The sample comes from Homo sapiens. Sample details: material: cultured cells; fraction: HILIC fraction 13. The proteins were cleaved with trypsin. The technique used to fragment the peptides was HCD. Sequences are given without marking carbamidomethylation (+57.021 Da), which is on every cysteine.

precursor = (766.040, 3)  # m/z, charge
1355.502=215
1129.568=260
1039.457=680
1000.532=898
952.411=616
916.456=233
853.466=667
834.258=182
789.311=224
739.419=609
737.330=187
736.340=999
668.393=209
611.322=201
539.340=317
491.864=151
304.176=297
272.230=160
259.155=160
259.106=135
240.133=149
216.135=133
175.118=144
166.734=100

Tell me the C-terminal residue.
K = lysine.

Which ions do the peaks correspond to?
216.14: int. SK | 304.18: b(2) | 539.34: y(4) | 668.39: y(5) | 736.34: b(6) | 739.42: y(6) | 853.47: y(7) | 952.41: b(8) | 1000.53: y(8) | 1039.46: b(9) | 1129.57: y(9)

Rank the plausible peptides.
1) RFPGYDSESKEFNAEVHRK (confidence 0.99)

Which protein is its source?
Large ribosomal subunit protein uL18 (RPL5, P46777), residues 179 to 197.

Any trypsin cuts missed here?
3, C-terminal to R1, K10 and R18.

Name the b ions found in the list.
b2, b6, b8 and b9.